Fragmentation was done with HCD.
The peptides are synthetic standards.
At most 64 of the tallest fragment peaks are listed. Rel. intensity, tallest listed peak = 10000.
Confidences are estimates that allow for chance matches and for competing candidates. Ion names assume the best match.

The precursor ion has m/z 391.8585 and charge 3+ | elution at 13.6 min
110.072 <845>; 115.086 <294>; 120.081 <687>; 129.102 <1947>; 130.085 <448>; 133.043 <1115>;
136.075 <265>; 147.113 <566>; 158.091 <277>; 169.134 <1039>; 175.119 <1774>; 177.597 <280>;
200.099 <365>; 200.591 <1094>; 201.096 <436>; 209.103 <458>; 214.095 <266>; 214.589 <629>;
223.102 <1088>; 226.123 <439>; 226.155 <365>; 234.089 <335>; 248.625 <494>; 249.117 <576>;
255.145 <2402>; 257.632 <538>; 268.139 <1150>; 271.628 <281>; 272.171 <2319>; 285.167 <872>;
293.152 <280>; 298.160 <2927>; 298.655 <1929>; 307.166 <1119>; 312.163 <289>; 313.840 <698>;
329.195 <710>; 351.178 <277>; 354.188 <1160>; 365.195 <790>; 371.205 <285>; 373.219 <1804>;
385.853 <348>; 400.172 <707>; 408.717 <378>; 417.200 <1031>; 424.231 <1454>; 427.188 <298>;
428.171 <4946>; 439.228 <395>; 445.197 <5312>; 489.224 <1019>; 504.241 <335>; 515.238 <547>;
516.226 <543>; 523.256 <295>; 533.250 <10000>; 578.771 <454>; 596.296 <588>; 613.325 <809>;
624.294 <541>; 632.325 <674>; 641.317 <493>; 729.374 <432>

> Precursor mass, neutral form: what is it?
1172.554 Da, the result of (m/z minus 1.00728) times 3.

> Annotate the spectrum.
| m/z | ion |
|---|---|
| 175.119 | y1 +R |
| 272.171 | y2 +P |
| 373.219 | y3 +T |
| 533.250 | y4 +C[+57.0215] |
| 729.374 | y6 +PV |
| 523.256 | y8++ +RC[+57.0215] |
| 285.167 | b2 +QR |
| 445.197 | b3 +C[+57.0215] |
| 223.102 | b3++ |
| 271.628 | b4++ +P |
| 641.317 | b5 +V |
| 158.091 | y1-NH3 |
| 255.145 | y2-NH3 |
| 515.238 | y4-H2O |
| 516.226 | y4-NH3 |
| 268.139 | b2-NH3 |
| 427.188 | b3-H2O |
| 428.171 | b3-NH3 |
| 214.095 | b3-H2O++ |
| 214.589 | b3-NH3++ |
| 624.294 | b5-NH3 |
| 417.200 | a3 |
| 613.325 | a5 |
| 385.853 | prec-H2O+++ |
| 133.043 | Imm-C(cam) |

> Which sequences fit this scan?
1. QRC[+57.0215]PVC[+57.0215]TPR: 99%

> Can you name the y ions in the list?
y1, y2, y3, y4, y6 and y8.

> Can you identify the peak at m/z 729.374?
At m/z 729.374: y6, corresponding to the last 6 residues (PVCTPR), charge 1+.